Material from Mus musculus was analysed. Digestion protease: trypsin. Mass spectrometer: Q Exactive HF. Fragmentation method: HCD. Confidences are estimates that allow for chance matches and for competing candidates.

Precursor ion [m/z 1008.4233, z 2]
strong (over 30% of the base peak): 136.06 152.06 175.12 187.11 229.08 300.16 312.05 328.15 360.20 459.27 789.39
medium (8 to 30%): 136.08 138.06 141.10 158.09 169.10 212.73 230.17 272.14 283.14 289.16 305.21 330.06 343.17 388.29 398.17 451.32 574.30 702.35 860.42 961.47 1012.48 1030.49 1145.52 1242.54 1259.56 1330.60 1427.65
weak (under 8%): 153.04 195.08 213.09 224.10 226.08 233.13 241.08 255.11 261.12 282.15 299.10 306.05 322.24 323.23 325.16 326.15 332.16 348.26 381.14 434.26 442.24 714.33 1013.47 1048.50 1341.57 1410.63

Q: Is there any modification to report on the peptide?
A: Yes, report acetylation on the N-terminus and phosphorylation on S9.

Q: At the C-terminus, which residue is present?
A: R (arginine).

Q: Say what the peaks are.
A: a3 (300.16) | b3 (328.15) | y4 (459.27) | y3 (360.20) | b2 (229.08) | y7 (789.39) | y1 (175.12) | int PA (169.10) | y10-H3PO4 (1030.49) | int PA-CO (141.10) | int PAN (283.14) | y8 (860.42) | y14-H3PO4 (1427.65) | y5 (574.30) | int PAND (398.17) | y11-H3PO4 (1145.52) | imm(Y) (136.08) | y9 (961.47) | y2 (289.16) | y12-H3PO4 (1259.56) | y2-NH3 (272.14) | y6 (702.35) | y1-NH3 (158.09) | y13-H3PO4 (1330.60) | y3-NH3 (343.17) | y4-NH3 (442.24) | y14-H3PO4^2 (714.33) | int YP (261.12) | int YP-CO (233.13) | int YPA (332.16)

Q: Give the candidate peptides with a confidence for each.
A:
1. [Acetyl]-ADVYPANDS[Phospho]TASQDVANR - high, 98%

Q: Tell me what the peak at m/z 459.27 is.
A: The annotation at m/z 459.27 is y4, which stands for the last 4 residues (VANR), charge 1+.

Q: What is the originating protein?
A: Protein kinase C alpha type (Prkca, P20444), residues 2 to 19 (other genes whose proteins hold it: 1).

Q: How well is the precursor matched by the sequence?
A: Calc. m/z 1008.4207, error +2.5 ppm.

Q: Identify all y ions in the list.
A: y1, y2, y3, y4, y5, y6, y7, y8 and y9.